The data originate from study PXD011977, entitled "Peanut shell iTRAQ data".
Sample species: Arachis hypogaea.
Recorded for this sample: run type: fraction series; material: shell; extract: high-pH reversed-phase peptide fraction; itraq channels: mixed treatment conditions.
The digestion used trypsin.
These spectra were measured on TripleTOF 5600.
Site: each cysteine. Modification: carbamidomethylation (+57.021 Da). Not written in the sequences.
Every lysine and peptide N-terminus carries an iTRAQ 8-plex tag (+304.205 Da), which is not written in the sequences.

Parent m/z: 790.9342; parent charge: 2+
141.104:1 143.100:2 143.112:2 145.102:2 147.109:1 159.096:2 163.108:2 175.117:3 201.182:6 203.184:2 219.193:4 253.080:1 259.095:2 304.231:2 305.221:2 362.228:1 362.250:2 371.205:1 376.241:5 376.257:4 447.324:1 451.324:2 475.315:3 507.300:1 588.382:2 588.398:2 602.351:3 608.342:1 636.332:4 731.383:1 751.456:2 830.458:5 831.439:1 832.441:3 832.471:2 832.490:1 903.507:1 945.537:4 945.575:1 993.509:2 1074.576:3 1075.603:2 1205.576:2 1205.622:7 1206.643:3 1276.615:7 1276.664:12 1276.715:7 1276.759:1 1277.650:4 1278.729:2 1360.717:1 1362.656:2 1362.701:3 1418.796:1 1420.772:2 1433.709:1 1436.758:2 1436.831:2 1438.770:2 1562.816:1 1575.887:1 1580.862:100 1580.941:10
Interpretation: AMELTETIVNR (prob. 90%)
Calculated mass: 1579.8546 Da | Mass error: -0.5 ppm | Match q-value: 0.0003 | Residues whose order the peaks leave open: T5-E6, T7-N10
Labelled peaks:
| m/z | ion |
|---|---|
| 175.117 | y1 |
| 371.205 | y3-NH3 |
| 376.257 | b1 |
| 507.300 | b2 |
| 602.351 | y5 |
| 608.342 | a3 |
| 636.332 | b3 |
| 832.441 | y7 |
| 945.537 | y8 |
| 1074.576 | y9 |
| 1205.622 | y10 |
| 1580.862 | precursor |